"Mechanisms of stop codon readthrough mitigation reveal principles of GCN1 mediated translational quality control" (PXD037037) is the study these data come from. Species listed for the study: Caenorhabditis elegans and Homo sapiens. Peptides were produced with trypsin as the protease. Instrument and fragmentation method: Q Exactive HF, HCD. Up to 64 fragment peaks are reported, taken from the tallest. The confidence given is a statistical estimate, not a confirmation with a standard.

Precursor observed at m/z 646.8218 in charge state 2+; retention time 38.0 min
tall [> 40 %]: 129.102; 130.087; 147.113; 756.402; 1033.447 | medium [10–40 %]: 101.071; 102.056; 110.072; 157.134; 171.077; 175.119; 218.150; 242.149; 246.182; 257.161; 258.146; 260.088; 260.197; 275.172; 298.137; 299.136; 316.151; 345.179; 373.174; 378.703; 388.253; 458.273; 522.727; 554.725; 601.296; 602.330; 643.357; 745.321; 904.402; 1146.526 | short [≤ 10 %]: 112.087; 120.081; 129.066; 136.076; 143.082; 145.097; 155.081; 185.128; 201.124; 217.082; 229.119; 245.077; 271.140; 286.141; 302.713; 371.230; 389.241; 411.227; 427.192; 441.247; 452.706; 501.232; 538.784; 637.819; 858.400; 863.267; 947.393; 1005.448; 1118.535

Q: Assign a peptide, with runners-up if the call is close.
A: TDRIDSTDELK, very strong, 99%

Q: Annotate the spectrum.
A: 147.113 y1; 260.197 y2; 389.241 y3; 538.784 y9++; 217.082 b2; 601.296 b5; 904.402 b8; 452.706 b8++; 1033.447 b9; 1146.526 b10; 129.102 y1-H2O; 130.087 y1-NH3; 371.230 y3-H2O; 1005.448 a9; 1118.535 a10; 637.819 prec-H2O++; 316.151 internal-IDS; 102.056 immonium E; 112.087 immonium R-NH3

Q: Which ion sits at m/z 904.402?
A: m/z 904.402 represents b8, namely the first 8 residues (TDRIDSTD), charge 1+.

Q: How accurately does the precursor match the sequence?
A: Using the theoretical m/z of 646.8201, one obtains an error of +2.7 ppm.